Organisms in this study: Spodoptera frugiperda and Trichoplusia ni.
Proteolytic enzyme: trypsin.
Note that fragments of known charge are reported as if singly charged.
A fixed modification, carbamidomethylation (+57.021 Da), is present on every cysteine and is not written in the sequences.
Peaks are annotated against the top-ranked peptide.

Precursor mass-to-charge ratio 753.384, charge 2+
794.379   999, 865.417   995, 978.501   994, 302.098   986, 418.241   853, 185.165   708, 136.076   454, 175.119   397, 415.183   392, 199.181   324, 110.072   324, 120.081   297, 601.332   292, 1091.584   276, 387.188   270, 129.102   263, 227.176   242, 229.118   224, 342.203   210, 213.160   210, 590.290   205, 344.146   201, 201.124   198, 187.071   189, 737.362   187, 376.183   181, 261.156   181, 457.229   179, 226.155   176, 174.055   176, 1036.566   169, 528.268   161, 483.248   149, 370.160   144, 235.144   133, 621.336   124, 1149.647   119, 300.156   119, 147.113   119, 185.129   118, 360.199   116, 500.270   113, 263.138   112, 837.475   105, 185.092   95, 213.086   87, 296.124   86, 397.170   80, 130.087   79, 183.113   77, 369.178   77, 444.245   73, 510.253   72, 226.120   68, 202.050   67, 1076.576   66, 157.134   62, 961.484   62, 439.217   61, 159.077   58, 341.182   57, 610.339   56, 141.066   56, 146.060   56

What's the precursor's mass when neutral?
Neutral mass = 2 × (m/z − 1.00728) = 1504.753 Da.

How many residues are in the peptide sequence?
Residue count: 15.

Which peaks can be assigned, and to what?
120.081 -> Imm-F, 157.134 -> LA-28 internal, 159.077 -> a2, 175.119 -> y1, 185.129 -> LA internal, 187.071 -> b2, 199.181 -> LL-28 internal, 201.124 -> DL-28 internal, 227.176 -> LL internal, 229.118 -> DL internal, 302.098 -> b3, 342.203 -> DLL internal, 344.146 -> DDL internal, 387.188 -> a4, 397.170 -> b4-18, 415.183 -> b4, 418.241 -> y4, 457.229 -> DDLL internal, 500.270 -> a5, 510.253 -> b5-18, 528.268 -> b5, 590.290 -> y6, 737.362 -> y7, 794.379 -> y8, 865.417 -> y9, 978.501 -> y10, 1091.584 -> y11

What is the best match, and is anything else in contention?
ADDLLLAGFGDGSVR
Reliability: firm, 99%

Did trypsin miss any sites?
No, none.

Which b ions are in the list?
b2, b3, b4 and b5.

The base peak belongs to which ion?
m/z 794.379 is due to y8, that is, the last 8 residues (GFGDGSVR), charge 1+.

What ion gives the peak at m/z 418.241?
Peak m/z 418.241 -> y4: the last 4 residues (GSVR), charge 1+.